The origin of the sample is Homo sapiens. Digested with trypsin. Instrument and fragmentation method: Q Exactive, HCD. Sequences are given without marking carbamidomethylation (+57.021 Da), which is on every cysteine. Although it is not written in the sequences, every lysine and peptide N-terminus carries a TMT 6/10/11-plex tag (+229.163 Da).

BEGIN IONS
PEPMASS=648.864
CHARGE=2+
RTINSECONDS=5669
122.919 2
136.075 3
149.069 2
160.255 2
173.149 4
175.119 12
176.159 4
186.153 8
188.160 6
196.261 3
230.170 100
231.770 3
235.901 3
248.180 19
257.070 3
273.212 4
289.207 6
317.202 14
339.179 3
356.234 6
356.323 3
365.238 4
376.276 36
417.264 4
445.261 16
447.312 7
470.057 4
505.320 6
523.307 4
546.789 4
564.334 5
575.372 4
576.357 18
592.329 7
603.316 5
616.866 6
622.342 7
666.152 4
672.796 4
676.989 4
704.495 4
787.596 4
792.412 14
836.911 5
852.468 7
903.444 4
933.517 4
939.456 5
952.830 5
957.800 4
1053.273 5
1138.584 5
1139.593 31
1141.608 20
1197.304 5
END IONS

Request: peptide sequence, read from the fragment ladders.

The 2+ precursor at m/z 648.864 corresponds to a neutral mass of 1295.713 Da.

y series, reading in from the C-terminus, initial value water plus a proton (19.018):
y1 376.276: +357.258 = K(+229.16)
y2 505.320: +129.044 = possibly E
y3 576.357: +71.037 = A
y5 852.468: +276.111 = perhaps E + F (order unknown)
Last y ion to whole peptide (MH+): 444.25 = perhaps N + T, or Q + S, after taking off the terminal +229.16 (order unknown)

b fragments, read from the N-terminus, starting with one proton (1.007):
b1 317.202: +316.195 = S with the terminal +229.16
b2 445.261: +128.059 = Q
b3 592.329: +147.068 = F
b5 792.412: +200.083 = perhaps A + E (order unknown)
How far from the last b ion to MH+ minus water? 486.30 = perhaps E + K(+229.16) (order unknown)

Joining the ladders at b 592.329 and y 576.357: 129.04 = E

That gives SQFEA<129.044>K; these steps do not settle the rest.

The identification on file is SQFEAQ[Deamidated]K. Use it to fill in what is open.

Q[Deamidated] accounts for the 129.044 gap (calc. 129.043).
The whole peptide comes to 1295.713 Da, against 1295.713 measured.

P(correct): 99%
Ion assignments: 376.276 y1; 505.320 y2; 576.357 y3; 852.468 y5; 317.202 b1; 445.261 b2; 592.329 b3; 792.412 b5; 903.444 b6-H2O; 289.207 a1; 417.264 a2; 564.334 a3; 230.170 intact tag